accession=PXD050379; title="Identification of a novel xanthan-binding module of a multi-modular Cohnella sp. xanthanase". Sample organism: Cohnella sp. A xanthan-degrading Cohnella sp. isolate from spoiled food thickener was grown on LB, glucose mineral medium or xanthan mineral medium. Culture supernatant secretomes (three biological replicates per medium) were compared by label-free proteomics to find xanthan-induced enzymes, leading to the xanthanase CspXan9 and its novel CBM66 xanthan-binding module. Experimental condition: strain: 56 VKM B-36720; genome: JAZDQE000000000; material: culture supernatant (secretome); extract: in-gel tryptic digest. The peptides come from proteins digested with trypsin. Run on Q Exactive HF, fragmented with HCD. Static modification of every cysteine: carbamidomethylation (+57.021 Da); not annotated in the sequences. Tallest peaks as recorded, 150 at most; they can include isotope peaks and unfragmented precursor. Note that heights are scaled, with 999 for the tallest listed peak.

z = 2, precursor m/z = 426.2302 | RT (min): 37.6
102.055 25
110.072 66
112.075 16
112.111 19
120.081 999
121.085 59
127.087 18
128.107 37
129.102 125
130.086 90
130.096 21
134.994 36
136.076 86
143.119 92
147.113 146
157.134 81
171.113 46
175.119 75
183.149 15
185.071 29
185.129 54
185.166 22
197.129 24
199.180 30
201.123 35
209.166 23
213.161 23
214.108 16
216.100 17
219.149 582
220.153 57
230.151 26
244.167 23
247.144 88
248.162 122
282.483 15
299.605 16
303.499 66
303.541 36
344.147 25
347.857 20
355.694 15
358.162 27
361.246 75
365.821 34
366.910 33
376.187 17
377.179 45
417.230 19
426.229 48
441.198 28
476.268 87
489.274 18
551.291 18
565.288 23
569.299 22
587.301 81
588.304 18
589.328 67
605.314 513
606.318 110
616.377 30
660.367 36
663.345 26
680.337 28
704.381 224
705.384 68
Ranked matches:
#1 FVEDLTK	0.99
Mods: none | Chemical formula: C39H62N8O13 | Share of listed intensity explained: 71% | Backbone bonds with an ion: 6 of 6 | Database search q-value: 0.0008 | Measured neutral mass: 850.446 Da
Peaks accounted for:
120.081 → immonium F
219.149 → a2
605.314 → y5
704.381 → y6
147.113 → y1
129.102 → y1-H2O
248.162 → y2
606.318 → y5 M+1
130.086 → y1-NH3
247.144 → b2
476.268 → y4
587.301 → y5-H2O
361.246 → y3
705.384 → y6 M+1
121.085 → immonium F M+1
220.153 → a2 M+1
426.229 → p²⁺
358.162 → EDL internal
230.151 → y2-H2O
344.147 → VED internal
102.055 → immonium E
417.230 → p-H2O²⁺
588.304 → y5-H2O M+1
376.187 → b3